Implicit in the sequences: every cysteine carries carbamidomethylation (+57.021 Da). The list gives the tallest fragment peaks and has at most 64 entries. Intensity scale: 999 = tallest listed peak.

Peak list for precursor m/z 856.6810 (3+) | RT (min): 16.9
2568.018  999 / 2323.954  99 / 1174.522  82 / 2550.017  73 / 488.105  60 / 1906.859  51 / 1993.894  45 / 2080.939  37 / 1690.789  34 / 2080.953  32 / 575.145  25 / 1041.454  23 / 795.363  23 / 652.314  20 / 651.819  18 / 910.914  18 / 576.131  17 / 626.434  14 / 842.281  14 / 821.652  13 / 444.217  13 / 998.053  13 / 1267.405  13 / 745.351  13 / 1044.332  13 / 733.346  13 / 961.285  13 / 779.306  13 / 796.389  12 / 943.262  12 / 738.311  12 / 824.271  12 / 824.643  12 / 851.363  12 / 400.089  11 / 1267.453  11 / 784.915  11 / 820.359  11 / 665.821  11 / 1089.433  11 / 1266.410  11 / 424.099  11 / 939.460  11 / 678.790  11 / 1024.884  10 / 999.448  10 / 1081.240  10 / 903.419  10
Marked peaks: y(7) (820.359); y(10) (1174.522); y(11)^2 (651.819); y(14)^2 (795.363); y(15) (1690.789); y(17) (1906.859); y(18) (1993.894); y(19) (2080.939); y(20) (2323.954); b(3) (488.105); b(4) (575.145); b(11) (1266.410); b(8)-H2O (961.285); prec (2568.018); y(11)^2 iso1 (652.314); b(11) iso1 (1267.405)
Top candidate: DEY(ph)SSSETTGEKPEQNDDDTIK, probable
Elemental formula: C100H155N26O51P
Monoisotopic mass: 2567.0072 Da
Error: +5.4 ppm
Taxon: Homo sapiens
Precursor neutral mass: 2567.021 Da
Order not fixed by the main ion series: D1-E2, S6-E7, T9-E11, P13-Q15, N16-K22

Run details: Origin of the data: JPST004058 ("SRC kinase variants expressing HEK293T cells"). Sample source (organism): Homo sapiens. Recorded for this sample: strain: HEK293T; material: cell lysate; extract: TiO2 phosphopeptide enrichment. Protein digestion was performed with trypsin.